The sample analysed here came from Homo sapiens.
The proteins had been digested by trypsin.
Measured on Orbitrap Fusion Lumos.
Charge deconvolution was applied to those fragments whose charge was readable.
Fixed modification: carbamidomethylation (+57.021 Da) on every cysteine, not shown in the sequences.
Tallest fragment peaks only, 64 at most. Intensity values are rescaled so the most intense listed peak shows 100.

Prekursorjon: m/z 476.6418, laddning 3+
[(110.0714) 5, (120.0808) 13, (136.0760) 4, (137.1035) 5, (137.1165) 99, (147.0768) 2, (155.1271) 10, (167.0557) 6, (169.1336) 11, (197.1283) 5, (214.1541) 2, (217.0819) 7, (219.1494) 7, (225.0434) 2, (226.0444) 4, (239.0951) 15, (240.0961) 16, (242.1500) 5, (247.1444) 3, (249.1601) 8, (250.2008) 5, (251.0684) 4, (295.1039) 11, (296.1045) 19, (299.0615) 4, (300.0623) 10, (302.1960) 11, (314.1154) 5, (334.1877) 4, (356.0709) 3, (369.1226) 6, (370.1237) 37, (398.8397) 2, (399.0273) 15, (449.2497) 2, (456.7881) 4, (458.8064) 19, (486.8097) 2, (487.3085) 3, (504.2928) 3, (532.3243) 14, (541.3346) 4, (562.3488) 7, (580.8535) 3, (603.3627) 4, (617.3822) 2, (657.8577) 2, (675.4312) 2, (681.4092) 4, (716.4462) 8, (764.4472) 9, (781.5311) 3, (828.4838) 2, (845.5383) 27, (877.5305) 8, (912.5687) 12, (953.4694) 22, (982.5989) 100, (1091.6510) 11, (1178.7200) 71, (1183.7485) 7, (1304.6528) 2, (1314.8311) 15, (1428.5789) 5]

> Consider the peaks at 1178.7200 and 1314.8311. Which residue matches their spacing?
The gap is 136.1111, which matches lysine (K) with a heavy SILAC label, residue mass 136.1092.

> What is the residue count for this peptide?
Number of residues: 12.

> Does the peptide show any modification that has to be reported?
Yep: a heavy SILAC label on K2 and a heavy SILAC label on K12.

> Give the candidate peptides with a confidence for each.
LK[Label:13C(6)15N(2)]PVHGLIFLFK[Label:13C(6)15N(2)]
P(correct): 0.99
Competing matches: none

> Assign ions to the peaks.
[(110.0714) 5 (Imm-H), (120.0808) 13 (Imm-F), (136.0760) 4 (?), (137.1035) 5 (?), (137.1165) 99 (y1-H2O), (147.0768) 2 (?), (155.1271) 10 (y1), (167.0557) 6 (?), (169.1336) 11 (?), (197.1283) 5 (?), (214.1541) 2 (?), (217.0819) 7 (?), (219.1494) 7 (?), (225.0434) 2 (?), (226.0444) 4 (?), (239.0951) 15 (?), (240.0961) 16 (?), (242.1500) 5 (?), (247.1444) 3 (?), (249.1601) 8 (?), (250.2008) 5 (b2), (251.0684) 4 (?), (295.1039) 11 (?), (296.1045) 19 (?), (299.0615) 4 (?), (300.0623) 10 (?), (302.1960) 11 (y2), (314.1154) 5 (?), (334.1877) 4 (int PVH), (356.0709) 3 (?), (369.1226) 6 (?), (370.1237) 37 (?), (398.8397) 2 (?), (399.0273) 15 (?), (449.2497) 2 (?), (456.7881) 4 (?), (458.8064) 19 (?), (486.8097) 2 (?), (487.3085) 3 (?), (504.2928) 3 (int PVHGL), (532.3243) 14 (?), (541.3346) 4 (y9++), (562.3488) 7 (y4), (580.8535) 3 (?), (603.3627) 4 (?), (617.3822) 2 (int PVHGLI), (657.8577) 2 (?), (675.4312) 2 (y5), (681.4092) 4 (?), (716.4462) 8 (?), (764.4472) 9 (?), (781.5311) 3 (?), (828.4838) 2 (?), (845.5383) 27 (y7), (877.5305) 8 (?), (912.5687) 12 (?), (953.4694) 22 (?), (982.5989) 100 (y8), (1091.6510) 11 (?), (1178.7200) 71 (y10), (1183.7485) 7 (?), (1304.6528) 2 (?), (1314.8311) 15 (y11), (1428.5789) 5 (?)]

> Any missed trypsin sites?
None.